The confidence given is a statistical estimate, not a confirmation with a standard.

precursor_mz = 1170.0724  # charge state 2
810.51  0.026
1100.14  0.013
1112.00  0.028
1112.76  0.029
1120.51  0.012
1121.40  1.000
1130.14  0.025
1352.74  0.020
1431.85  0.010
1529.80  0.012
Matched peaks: 1121.40 prec-H3PO4^2, 810.51 y8, 1352.74 y11, 1529.80 b9, 1431.85 b9-H3PO4
Leading candidate: (tmt)-FS(ph)WGAEGQK(tmt)PGFGYGGR (60%)

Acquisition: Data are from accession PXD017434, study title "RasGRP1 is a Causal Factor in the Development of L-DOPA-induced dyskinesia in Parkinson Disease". Taxon: Mus musculus. The sample: material: striatum; treatment: L-DOPA; extract: phosphopeptide enrichment (Fe-NTA). Protease for the digest: trypsin. Fragmentation by CID; spectra measured on Orbitrap Fusion. Expect fragment mass errors of up to 0.5 m/z.